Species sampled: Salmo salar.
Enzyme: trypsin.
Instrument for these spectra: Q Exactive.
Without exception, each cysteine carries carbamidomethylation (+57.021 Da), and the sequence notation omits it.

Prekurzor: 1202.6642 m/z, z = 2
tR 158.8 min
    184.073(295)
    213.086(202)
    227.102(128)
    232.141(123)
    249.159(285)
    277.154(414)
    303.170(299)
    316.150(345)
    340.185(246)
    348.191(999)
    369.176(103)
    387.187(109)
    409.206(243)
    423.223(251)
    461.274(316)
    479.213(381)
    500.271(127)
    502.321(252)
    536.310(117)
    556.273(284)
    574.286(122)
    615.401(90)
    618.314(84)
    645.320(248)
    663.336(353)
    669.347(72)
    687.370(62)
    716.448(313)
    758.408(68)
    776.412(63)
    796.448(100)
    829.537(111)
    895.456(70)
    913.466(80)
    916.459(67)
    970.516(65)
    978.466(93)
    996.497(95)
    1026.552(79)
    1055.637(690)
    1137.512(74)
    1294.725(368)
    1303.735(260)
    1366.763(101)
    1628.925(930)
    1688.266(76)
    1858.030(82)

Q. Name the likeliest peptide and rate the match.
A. ALYLSDLPDLTFPEITILEIK, probability 99%

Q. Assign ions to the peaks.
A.
int PD	213.086
int PE	227.102
int LY-28	249.159
int LY	277.154
int LSD	316.150
int PEI	340.185
b3	348.191
b4	461.274
int YLSD	479.213
y4	502.321
int PDLTF	574.286
y5	615.401
b6-18	645.320
b6	663.336
y6	716.448
b7-18	758.408
b7	776.412
y7	829.537
y9	1055.637
y11	1303.735
y14	1628.925

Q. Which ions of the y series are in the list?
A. y4, y5, y6, y7, y9, y11 and y14.

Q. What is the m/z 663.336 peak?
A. The signal at m/z 663.336 is annotated b6: the first 6 residues (ALYLSD), charge 1+.